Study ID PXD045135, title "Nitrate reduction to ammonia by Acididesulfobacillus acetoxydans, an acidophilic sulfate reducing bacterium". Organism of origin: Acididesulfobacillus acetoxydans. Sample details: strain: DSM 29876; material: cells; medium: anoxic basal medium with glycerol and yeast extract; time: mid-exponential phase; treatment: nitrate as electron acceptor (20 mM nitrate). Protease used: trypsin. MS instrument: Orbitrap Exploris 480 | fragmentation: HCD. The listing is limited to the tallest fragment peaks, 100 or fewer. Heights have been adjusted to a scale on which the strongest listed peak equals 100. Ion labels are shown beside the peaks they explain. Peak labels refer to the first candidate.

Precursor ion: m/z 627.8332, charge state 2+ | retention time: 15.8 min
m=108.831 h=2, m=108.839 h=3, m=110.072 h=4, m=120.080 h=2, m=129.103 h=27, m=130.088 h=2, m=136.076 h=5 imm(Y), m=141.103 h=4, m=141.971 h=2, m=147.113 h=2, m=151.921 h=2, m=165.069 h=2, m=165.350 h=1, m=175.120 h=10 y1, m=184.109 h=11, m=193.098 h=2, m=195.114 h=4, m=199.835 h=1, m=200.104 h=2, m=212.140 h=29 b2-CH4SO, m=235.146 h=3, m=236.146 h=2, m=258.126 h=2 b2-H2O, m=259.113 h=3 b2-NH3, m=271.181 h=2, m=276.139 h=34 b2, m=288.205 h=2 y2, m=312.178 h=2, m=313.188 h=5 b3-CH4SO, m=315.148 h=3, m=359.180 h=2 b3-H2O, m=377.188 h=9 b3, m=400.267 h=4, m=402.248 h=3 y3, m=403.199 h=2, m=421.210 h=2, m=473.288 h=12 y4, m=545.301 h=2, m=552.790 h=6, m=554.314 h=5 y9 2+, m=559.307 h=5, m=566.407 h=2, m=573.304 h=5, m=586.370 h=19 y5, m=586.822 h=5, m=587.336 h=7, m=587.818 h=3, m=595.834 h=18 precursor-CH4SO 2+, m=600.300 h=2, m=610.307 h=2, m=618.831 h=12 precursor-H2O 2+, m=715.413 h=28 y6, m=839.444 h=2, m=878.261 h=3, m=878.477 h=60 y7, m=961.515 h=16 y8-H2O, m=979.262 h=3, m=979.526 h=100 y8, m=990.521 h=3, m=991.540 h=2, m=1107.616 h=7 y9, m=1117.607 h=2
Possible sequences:
#1 M[+15.9949]KTYELANLR [secure]
Modified residues: oxidation on M1
Molecular formula: C54H91N15O17S
Theoretical neutral mass: 1253.6438 Da
Precursor error: +6.4 ppm
Share of listed intensity explained: 72%
Bond coverage: 9 of 9
Source protein: Elongation factor G (DEACI_2069, A0A8S0VWZ4)
Organism: Acididesulfobacillus acetoxydans
Neutral mass: 1253.652 Da
Order not fixed by the main ion series: none